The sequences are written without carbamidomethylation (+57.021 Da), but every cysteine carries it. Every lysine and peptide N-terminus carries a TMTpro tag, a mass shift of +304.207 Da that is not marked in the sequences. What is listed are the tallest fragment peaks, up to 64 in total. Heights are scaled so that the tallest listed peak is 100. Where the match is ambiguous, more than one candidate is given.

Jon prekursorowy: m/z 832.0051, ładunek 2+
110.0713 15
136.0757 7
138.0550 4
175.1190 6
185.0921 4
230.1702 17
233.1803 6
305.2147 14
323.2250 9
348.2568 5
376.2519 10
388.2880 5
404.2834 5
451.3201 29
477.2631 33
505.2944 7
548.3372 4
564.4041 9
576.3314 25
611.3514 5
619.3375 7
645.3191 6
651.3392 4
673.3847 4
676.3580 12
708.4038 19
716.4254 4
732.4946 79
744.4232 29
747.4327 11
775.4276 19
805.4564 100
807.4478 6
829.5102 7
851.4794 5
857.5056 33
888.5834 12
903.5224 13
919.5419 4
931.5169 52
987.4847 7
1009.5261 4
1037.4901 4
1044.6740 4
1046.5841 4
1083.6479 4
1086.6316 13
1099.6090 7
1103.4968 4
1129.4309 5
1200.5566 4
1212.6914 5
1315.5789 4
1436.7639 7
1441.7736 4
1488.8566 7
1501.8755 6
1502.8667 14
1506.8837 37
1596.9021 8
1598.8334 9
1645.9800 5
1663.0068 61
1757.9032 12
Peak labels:
y1 451.3201
y2 564.4041
y4 732.4946
y6 888.5834
y8 1044.6740
b1 376.2519
b2 505.2944
b3 619.3375
b4 676.3580
b5 775.4276
b7 931.5169
b9 1099.6090
b10 1212.6914
a1 348.2568
a5 747.4327
a7 903.5224
precursor 1663.0068
cleaved tag 305.2147
Suggested sequence: AENGVGVPAIK
Probability: 99%
Error: -0.3 ppm; Share of listed intensity explained: 40%; Backbone bonds with an ion: 8 of 10; Neutral mass: 1661.996 Da; Order not shown by the fragments: G6-V7, P8-A9

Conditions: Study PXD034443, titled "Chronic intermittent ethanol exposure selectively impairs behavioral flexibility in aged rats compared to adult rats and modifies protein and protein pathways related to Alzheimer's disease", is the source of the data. Sampled organism(s): Rattus norvegicus. Sample conditions: material: hippocampus; time: young adult (8 weeks old at start); tmt mix: ethanol gavage and water gavage rats; fraction: 4. Protease: trypsin. Which instrument? Q Exactive HF.